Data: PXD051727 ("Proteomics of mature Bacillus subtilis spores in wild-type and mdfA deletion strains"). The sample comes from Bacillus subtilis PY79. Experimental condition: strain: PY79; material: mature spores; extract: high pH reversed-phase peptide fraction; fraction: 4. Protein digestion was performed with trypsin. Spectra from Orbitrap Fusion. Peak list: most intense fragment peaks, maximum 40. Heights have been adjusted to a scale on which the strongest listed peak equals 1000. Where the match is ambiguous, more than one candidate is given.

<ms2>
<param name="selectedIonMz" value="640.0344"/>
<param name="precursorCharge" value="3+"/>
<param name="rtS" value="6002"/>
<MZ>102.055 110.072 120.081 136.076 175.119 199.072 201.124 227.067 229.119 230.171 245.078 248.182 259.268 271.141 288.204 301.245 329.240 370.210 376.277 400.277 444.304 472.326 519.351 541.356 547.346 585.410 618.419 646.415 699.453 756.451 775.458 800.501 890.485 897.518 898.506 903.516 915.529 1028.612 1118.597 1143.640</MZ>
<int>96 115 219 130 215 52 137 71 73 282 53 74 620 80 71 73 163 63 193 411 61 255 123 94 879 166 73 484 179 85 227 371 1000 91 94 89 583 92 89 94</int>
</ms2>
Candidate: [TMT6plex]-VAFVEDIDTNLALIR
Confidence: 99%
Also possible: none found
Elemental formula: C84[13C]4H145N20[15N]O26
Explained intensity: 80%
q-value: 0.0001
Protein match: Spore germination protein A1 (gerAA, P07868)
Residues: 137-151
Protein's organism: Bacillus subtilis
Precursor neutral mass: 1917.081 Da
Interpreted peaks: 890.485 [b(6)], 547.346 [b(3)], 915.529 [y(8)], 646.415 [b(4)], 400.277 [b(2)], 800.501 [y(7)], 230.171 [whole tag], 472.326 [y(4)], 775.458 [b(5)], 120.081 [imm(F)], 175.119 [y(1)], 699.453 [y(6)], 585.410 [y(5)], 329.240 [b(1)], 201.124 [int VE-28], 519.351 [a(3)], 102.055 [imm(E)], 1143.640 [y(10)], 898.506 [y(8)-17], 1028.612 [y(9)], 897.518 [y(8)-18], 1118.597 [b(8)], 618.419 [a(4)], 229.119 [int VE], 301.245 [a(1)], 288.204 [y(2)], 227.067 [int ED-18], 245.078 [int ED]